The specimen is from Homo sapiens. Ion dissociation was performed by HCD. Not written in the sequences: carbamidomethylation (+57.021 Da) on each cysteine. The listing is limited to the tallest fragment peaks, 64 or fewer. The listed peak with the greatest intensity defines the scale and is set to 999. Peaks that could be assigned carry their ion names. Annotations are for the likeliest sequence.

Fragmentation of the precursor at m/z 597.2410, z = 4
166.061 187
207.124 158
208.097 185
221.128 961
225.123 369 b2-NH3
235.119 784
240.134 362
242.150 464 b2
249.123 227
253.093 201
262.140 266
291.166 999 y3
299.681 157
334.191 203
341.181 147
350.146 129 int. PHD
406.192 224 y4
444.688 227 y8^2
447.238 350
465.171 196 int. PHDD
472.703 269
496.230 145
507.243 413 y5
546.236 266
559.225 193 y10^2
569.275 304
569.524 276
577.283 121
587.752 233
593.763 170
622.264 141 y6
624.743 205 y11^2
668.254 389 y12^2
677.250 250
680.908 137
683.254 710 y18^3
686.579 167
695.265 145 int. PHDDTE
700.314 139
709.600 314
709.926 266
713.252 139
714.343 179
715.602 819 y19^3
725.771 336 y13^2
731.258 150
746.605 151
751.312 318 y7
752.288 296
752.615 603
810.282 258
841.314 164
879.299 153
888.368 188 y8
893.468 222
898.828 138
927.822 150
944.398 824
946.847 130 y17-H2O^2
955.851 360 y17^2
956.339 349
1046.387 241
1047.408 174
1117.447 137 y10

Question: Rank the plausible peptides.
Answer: IQPHDDTEDSMNDHEDTN(+0.98)GSK
Reliability: very high, 99%